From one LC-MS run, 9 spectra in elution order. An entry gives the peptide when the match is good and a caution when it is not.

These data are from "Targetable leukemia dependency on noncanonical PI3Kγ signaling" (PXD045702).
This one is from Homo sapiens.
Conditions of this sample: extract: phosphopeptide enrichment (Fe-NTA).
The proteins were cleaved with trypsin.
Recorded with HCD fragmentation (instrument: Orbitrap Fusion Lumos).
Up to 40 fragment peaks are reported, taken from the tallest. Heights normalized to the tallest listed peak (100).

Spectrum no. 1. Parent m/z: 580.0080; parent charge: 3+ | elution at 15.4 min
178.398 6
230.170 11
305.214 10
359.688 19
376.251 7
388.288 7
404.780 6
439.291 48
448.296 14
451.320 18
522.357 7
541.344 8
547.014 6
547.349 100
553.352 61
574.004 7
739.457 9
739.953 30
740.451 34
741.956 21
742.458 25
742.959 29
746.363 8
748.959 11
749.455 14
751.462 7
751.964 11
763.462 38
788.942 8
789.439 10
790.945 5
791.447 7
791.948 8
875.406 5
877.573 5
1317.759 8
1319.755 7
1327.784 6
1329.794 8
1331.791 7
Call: (+304.21)-AK(+304.21)S(+79.97)PSQK(+304.21)
Match confidence: 98%
Alternatives: none in contention
Bonds covered: 4 of 6
Marked peaks:
mz,ion
305.21,whole tag
376.25,b1
404.78,b2++
439.29,b3-H3PO4++
451.32,y1
547.35,prec-H3PO4+++
574.00,prec-H2O+++
763.46,y4
877.57,b3-H3PO4

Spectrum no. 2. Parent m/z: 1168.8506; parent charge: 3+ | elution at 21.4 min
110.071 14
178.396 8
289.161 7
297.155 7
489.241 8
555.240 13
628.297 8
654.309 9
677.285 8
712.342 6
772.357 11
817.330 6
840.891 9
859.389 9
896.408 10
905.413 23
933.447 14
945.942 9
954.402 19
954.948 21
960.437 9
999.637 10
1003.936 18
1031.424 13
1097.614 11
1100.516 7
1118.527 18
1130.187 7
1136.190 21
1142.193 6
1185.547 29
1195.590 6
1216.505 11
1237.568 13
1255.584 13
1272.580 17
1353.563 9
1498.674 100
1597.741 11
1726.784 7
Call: (+304.21)-S(+79.97)SEEVDGQHPAQEEVPESPQTSGPEAENR
Match confidence: 70%
Alternatives: (+304.21)-SS(+79.97)EEVDGQHPAQEEVPESPQTSGPEAENR (confidence 30%)
The site of the modification is ambiguous.
Marked peaks under the best match:
mz,ion
110.07,H immonium
289.16,y2
297.16,int(PAQ)
489.24,y4
555.24,int(PAQEE)
628.30,b9-H3PO4++
654.31,int(PAQEEV)
677.29,b9++
712.34,b11-H3PO4++
772.36,y7
817.33,b4
840.89,b13-H3PO4++
859.39,y8
905.41,b14-H3PO4++
933.45,b6-H3PO4
954.40,b14++
954.95,b15-H3PO4++
960.44,y9
1003.94,b15++
1031.42,b6
1118.53,b8-H3PO4
1136.19,prec-H3PO4+++
1185.55,y11
1216.51,b8
1237.57,y23++
1255.58,b9-H3PO4
1272.58,y12
1353.56,b9
1498.67,y14
1597.74,y15
1726.78,y16

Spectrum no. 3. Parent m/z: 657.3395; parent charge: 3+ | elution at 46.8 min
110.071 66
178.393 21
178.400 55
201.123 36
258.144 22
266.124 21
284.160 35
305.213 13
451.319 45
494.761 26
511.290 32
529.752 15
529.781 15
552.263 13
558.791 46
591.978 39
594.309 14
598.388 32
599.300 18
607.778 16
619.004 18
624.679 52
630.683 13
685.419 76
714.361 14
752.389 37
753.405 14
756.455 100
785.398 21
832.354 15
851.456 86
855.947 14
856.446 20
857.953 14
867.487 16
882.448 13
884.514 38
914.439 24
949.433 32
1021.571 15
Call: (+304.21)-S(+79.97)GSSFVHQASFK(+304.21)
Match confidence: 55%
Alternatives: (+304.21)-SGS(+79.97)SFVHQASFK(+304.21) (confidence 35%); (+304.21)-SGSS(+79.97)FVHQASFK(+304.21) (confidence 10%)
The site of the modification is ambiguous.
Marked peaks under the best match:
mz,ion
110.07,H immonium
266.12,int(HQ)
305.21,whole tag
451.32,y1
494.76,b7-H3PO4++
511.29,y6++
558.79,b8-H3PO4++
594.31,b9-H3PO4++
598.39,y2
607.78,b8++
624.68,prec-H3PO4+++
685.42,y3
752.39,b5-H3PO4
756.46,y4
832.35,b5-H2O
851.46,b6-H3PO4
867.49,y5-NH3
884.51,y5
949.43,b6
1021.57,y6

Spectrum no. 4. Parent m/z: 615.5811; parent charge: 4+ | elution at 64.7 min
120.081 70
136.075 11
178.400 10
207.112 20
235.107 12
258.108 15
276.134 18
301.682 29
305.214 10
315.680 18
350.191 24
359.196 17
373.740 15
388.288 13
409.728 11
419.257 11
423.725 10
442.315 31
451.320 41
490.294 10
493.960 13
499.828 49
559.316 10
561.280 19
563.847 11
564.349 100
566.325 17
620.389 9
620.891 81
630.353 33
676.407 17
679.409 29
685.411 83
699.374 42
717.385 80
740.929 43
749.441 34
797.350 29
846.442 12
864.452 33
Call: (+304.21)-NAS(+79.97)ASFQELEDK(+304.21)K(+304.21)
Match confidence: 99%
Alternatives: none in contention
Bonds covered: 9 of 12
Marked peaks:
mz,ion
120.08,F immonium
207.11,int(SF-CO)
235.11,int(SF)
258.11,int(QE)
276.13,int(FQ)
305.21,whole tag
419.26,b1
442.32,y2++
451.32,y1
490.29,b2
499.83,y3++
559.32,b3-H3PO4
564.35,y4++
620.89,y5++
630.35,b4-H3PO4
676.41,y6-H2O++
685.41,y6++
717.39,b5-H3PO4
740.93,y7-NH3++
749.44,y7++
797.35,b5-H2O
864.45,b6-H3PO4

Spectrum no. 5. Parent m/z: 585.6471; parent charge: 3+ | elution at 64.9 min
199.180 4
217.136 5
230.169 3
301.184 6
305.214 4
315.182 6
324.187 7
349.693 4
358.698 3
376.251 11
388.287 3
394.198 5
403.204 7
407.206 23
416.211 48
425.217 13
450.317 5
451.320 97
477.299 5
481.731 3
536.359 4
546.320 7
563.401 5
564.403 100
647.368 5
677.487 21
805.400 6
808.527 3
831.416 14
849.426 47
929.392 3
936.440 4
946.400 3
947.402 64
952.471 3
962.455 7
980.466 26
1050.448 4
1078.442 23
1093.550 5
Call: (+304.21)-ATS(+79.97)TSDMLLK(+304.21)
Match confidence: 85%
Alternatives: (+304.21)-ATST(+79.97)SDMLLK(+304.21) (confidence 15%)
The site of the modification is ambiguous.
Bonds covered: 6 of 9
Marked peaks under the best match:
mz,ion
305.21,whole tag
376.25,b1
451.32,y1
477.30,b2
546.32,b3-H3PO4
564.40,y2
647.37,b4-H3PO4
677.49,y3
808.53,y4
849.43,b6-H3PO4
929.39,b6-H2O
947.40,b6
980.47,b7-H3PO4
1050.45,a7
1078.44,b7
1093.55,b8-H3PO4

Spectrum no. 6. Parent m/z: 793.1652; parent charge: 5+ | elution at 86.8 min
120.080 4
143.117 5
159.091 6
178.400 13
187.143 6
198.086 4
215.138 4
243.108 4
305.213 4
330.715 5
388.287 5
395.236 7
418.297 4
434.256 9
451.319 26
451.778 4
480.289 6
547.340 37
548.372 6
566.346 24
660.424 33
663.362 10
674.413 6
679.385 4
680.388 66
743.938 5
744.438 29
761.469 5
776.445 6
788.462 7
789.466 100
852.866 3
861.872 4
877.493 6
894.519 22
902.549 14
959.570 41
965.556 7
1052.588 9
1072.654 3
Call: (+304.21)-ELLELGIDNEDS(+79.97)EHENDDDTNQSATLNDK(+304.21)
Match confidence: 60%
Alternatives: (+304.21)-ELLELGIDNEDSEHENDDDT(+79.97)NQSATLNDK(+304.21) (confidence 25%); something unlisted (confidence 15%)
The site of the modification is ambiguous.
Marked peaks under the best match:
mz,ion
187.14,int(TL-CO)
215.14,int(TL)
243.11,int(NQ)
305.21,whole tag
434.26,b1
451.32,y1
547.34,b2
566.35,y2
660.42,b3
663.36,y3-NH3
680.39,y3
761.47,a4
776.45,y4-NH3
789.47,b4
877.49,y5-NH3
894.52,y5
902.55,b5
959.57,b6
965.56,y6
1052.59,y7
1072.65,b7

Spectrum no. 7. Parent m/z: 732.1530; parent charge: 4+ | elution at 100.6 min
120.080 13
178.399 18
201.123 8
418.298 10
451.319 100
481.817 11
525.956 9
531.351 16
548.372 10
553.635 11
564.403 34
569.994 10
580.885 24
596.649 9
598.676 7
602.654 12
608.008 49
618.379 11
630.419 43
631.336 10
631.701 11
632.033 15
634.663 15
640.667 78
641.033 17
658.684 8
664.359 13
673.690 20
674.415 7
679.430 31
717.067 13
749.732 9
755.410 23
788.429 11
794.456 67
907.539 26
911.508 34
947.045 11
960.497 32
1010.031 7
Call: (+304.21)-IPLRPRES(+79.97)LETENVLDDIK(+304.21)
Match confidence: 98%
Alternatives: none in contention
Bonds covered: 9 of 18
Marked peaks:
mz,ion
418.30,b1
451.32,y1
525.96,b10+++
564.40,y2
602.65,b12+++
618.38,b8-H3PO4++
640.67,b13+++
673.69,b14+++
679.43,y3
749.73,b16+++
788.43,b10++
794.46,y4
907.54,y5
911.51,b13-H3PO4++
960.50,b13++
1010.03,b14++

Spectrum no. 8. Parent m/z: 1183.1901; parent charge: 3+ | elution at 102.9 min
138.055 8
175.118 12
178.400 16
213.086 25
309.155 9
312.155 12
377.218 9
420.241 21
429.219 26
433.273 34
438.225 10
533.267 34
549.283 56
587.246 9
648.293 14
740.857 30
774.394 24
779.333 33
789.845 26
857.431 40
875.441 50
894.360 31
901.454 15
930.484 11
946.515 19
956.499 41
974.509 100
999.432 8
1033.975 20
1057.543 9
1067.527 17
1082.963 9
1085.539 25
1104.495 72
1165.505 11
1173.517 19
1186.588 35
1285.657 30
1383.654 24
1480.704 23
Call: (+304.21)-DEPQTVPDVPSFGES(+79.97)PPLS(+79.97)PIDMDTQER
Match confidence: 80%
Alternatives: (+304.21)-DEPQTVPDVPS(+79.97)FGESPPLS(+79.97)PIDMDTQER (confidence 20%)
The site of the modification is ambiguous.
Marked peaks under the best match:
mz,ion
175.12,y1
213.09,int(PD)
312.16,int(VPD)
420.24,b1
533.27,y4
549.28,b2
648.29,y5
740.86,y13-H3PO4++
774.39,b4
779.33,y6
789.85,y13++
857.43,b5-H2O
875.44,b5
894.36,y7
946.52,a6
956.50,b6-H2O
974.51,b6
1082.96,y19-H3PO4++
1104.50,y9
1173.52,y10-H3PO4
1186.59,b8
1285.66,b9
1383.65,y12-H3PO4
1480.70,y13-H3PO4

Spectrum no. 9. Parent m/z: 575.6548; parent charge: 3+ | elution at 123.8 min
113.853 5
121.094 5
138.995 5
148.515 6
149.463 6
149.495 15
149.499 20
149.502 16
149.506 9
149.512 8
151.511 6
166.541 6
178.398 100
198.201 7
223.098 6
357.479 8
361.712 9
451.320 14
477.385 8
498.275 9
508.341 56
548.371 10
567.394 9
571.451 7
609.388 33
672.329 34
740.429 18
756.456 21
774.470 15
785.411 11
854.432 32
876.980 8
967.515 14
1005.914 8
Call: (+304.21)-SS(+79.97)LLSLMTGK(+304.21)
Match confidence: 50%
Alternatives: (+304.21)-S(+79.97)SLLSLMTGK(+304.21) (confidence 45%)
The site of the modification is ambiguous.
Marked peaks under the best match:
mz,ion
361.71,y4-H2O++
451.32,y1
508.34,y2
609.39,y3
672.33,b3
740.43,y4
774.47,b5-H3PO4
785.41,b4
854.43,b5-H2O
967.52,b6-H2O